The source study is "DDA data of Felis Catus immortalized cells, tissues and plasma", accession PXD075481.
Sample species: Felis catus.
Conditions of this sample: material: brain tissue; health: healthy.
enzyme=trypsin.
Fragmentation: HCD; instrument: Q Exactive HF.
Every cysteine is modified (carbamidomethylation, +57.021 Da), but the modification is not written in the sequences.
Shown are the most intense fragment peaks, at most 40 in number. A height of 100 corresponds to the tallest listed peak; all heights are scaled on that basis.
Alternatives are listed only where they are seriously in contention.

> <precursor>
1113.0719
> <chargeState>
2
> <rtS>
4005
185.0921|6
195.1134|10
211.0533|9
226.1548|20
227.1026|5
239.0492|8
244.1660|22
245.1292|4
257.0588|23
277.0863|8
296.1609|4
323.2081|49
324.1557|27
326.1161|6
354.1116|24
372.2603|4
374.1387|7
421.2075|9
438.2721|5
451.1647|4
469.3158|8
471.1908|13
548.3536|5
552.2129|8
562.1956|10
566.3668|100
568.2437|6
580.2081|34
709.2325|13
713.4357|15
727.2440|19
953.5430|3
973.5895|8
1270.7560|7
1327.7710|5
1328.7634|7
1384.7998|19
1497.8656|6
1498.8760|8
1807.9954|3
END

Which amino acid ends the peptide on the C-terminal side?
K = lysine.

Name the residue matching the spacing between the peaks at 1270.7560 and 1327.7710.
Observed 57.0150, residue mass 57.0215, matched to glycine (G).

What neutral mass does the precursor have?
The calculation (m/z − 1.00728) × 2 returns 2224.129 Da.

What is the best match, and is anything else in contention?
CPPPEM(+15.99)LGGPSIFIFPPKPK (firm, 98%)

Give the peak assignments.
* 226.1548 = y2-H2O
* 244.1660 = y2
* 323.2081 = internal PPK
* 324.1557 = internal PPE
* 372.2603 = y3
* 374.1387 = internal PEM(+15.99)
* 421.2075 = internal PPPE
* 469.3158 = y4
* 471.1908 = internal PPEM(+15.99)
* 566.3668 = y5
* 568.2437 = internal PPPEM(+15.99)
* 713.4357 = y6
* 973.5895 = y8
* 1270.7560 = y11
* 1327.7710 = y12
* 1328.7634 = y12 isotope
* 1384.7998 = y13

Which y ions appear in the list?
y2, y3, y4, y5, y6, y8, y11, y12 and y13.

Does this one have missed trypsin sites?
Missed sites: 0.

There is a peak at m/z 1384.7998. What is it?
m/z 1384.7998 corresponds to y13, i.e. the last 13 residues (GGPSIFIFPPKPK), charge 1+.